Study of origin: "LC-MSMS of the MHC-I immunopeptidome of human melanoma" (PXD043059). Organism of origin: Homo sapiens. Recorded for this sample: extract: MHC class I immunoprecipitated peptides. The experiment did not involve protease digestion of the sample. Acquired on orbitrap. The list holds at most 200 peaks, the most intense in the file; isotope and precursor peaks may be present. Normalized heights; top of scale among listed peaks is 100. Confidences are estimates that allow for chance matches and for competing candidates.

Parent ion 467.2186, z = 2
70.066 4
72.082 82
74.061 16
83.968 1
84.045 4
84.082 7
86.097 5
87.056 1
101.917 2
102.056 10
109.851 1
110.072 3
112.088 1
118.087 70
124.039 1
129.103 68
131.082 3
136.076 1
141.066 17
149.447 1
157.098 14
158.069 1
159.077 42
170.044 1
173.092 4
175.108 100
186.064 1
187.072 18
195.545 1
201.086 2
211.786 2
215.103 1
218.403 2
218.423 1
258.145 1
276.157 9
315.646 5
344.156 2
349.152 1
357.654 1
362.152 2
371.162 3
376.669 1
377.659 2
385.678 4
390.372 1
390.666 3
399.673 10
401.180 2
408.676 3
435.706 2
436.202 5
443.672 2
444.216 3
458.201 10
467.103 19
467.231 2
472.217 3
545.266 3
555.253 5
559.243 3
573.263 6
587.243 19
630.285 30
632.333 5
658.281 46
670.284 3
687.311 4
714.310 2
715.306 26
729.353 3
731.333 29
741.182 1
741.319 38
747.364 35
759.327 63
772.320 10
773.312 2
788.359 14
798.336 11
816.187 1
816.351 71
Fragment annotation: 72.082 (Imm-V) | 74.061 (Imm-T) | 84.045 (Imm-E-H2O) | 102.056 (Imm-E) | 112.088 (Imm-R-NH3) | 118.087 (y1+) | 157.098 (y2-H2O+) | 159.077 (a2+) | 173.092 (AT internal) | 175.108 (y2+) | 187.072 (b2+) | 201.086 (EA internal) | 258.145 (y3-H2O+) | 276.157 (y3+) | 371.162 (b7-H2O++) | 399.673 (b8-H2O++) | 401.180 (EDR internal) | 408.676 (b8++) | 458.201 (b4+) | 472.217 (DREA internal) | 587.243 (b5+) | 630.285 (a6+) | 632.333 (y6+) | 658.281 (b6+) | 729.353 (y7-H2O+) | 731.333 (a7+) | 741.319 (b7-H2O+) | 747.364 (y7+) | 759.327 (b7+) | 788.359 (a8+) | 798.336 (b8-H2O+) | 816.351 (b8+)
Candidate: GEDREATGV, probability 99%
Mass error: +2.9 ppm; Bonds covered: 7 of 8; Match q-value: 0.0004; From protein: Transcription elongation factor SPT5 (SUPT5H, O00267); Residues: 1046-1054; Neutral mass: 932.423 Da; Residues whose order the peaks leave open: G1-E2